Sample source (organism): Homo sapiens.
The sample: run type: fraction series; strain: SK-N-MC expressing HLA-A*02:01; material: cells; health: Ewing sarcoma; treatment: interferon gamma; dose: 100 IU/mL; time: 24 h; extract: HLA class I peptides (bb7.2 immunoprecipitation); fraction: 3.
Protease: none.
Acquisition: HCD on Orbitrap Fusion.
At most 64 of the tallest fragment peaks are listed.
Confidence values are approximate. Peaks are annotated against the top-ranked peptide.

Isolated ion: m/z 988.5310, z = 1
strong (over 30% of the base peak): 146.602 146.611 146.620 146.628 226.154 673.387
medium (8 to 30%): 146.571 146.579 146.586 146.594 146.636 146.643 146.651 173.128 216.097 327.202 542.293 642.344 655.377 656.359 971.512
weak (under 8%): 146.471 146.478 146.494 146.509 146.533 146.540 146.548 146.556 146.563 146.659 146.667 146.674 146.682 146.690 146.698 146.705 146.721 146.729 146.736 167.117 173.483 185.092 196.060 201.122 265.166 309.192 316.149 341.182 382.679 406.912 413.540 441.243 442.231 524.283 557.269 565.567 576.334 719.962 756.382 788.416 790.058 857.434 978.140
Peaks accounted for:
| m/z | ion |
|---|---|
| 576.334 | y5 |
| 673.387 | y6 |
| 788.416 | y7 |
| 201.122 | b2 |
| 316.149 | b3 |
| 642.344 | b6 |
| 756.382 | b7 |
| 857.434 | b8 |
| 655.377 | y6-H2O |
| 656.359 | y6-NH3 |
| 173.128 | a2 |
| 309.192 | int PKT-H2O |
| 327.202 | int PKT |
| 341.182 | int DPK |
| 441.243 | int PKTN |
| 442.231 | int DPKT |
| 542.293 | int PKTNT |
Match: SLDPKTNTL
Probability: 99%
Modified residues: none | Mass error: +0.0 ppm | Cleavages seen: 6 of 8 | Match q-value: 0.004 | Protein match: Angio-associated migratory cell protein (AAMP, Q13685) | Protein's organism: Homo sapiens